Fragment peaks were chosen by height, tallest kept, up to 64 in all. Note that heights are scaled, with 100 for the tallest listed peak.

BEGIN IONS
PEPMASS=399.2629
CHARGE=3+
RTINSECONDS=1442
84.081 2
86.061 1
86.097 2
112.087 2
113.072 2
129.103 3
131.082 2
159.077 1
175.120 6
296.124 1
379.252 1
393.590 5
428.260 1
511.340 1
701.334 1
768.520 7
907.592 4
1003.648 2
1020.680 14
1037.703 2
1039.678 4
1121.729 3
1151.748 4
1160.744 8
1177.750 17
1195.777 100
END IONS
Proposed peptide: GTLRPLKVRR
Conf.: 90%
PTMs: none; Precursor error: -0.4 ppm; Species: Homo sapiens
Ions assigned: 84.08 (K-NH3 immonium); 86.10 (L/I immonium); 112.09 (R-NH3 immonium); 131.08 (a2); 159.08 (b2); 175.12 (y1); 393.59 (prec-NH3+++); 428.26 (b4); 511.34 (b9++); 768.52 (y6); 907.59 (y7-NH3); 1003.65 (b9-H2O); 1020.68 (y8-NH3); 1037.70 (y8); 1121.73 (y9-NH3); 1195.78 (prec)

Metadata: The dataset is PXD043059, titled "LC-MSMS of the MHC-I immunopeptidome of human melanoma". The sample analysed here came from Homo sapiens. Conditions of this sample: extract: MHC class I immunoprecipitated peptides. Data were acquired on peptides that had not been treated with a protease. Mass spectrometer used: orbitrap.